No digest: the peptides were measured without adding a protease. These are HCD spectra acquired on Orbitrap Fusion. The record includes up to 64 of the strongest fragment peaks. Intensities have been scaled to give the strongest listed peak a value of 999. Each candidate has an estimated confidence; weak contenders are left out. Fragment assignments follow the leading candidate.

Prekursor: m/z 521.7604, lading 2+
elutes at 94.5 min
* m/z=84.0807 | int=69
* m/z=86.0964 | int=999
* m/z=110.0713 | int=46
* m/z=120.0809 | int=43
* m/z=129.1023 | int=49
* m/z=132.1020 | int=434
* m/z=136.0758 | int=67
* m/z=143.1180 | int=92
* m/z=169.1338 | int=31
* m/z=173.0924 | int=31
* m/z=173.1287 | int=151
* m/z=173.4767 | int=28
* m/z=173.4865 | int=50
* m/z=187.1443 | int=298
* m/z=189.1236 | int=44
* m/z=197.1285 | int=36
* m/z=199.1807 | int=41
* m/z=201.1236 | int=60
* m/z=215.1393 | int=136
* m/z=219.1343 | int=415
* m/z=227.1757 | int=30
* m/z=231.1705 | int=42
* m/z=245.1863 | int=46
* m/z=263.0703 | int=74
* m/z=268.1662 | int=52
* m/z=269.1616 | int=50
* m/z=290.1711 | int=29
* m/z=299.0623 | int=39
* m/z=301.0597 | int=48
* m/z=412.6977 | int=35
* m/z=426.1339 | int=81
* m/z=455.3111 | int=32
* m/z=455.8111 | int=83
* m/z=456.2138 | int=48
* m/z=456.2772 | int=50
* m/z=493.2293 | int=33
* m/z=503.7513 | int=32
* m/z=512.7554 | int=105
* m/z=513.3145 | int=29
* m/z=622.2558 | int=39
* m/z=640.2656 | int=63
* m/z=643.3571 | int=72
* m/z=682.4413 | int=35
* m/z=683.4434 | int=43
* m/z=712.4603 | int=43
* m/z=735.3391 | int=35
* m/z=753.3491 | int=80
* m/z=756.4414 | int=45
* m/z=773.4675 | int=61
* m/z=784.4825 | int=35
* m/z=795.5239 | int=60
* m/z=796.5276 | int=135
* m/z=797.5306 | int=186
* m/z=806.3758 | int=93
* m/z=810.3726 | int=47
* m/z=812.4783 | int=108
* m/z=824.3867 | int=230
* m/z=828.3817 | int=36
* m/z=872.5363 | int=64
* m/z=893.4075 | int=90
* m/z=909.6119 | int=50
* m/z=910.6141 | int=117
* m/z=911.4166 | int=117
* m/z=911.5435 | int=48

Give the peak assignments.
{"86.10": "imm L/I", "132.10": "y1", "136.08": "imm Y", "187.14": "a2", "197.13": "b2-18", "201.12": "y2-18", "215.14": "b2", "219.13": "y2", "263.07": "internal DM(+15.99)", "290.17": "y3", "426.13": "internal YDM(+15.99)", "493.23": "b4", "512.76": "prec-18(2+)", "622.26": "b5-18", "640.27": "b5", "735.34": "b6-18", "753.35": "b6", "806.38": "b7-18", "810.37": "y7-18", "824.39": "b7", "828.38": "y7", "893.41": "b8-18", "911.42": "b8"}

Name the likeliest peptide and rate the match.
TLYDM(+15.99)LASI (high, 99%)

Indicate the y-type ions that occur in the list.
y1, y2, y3 and y7.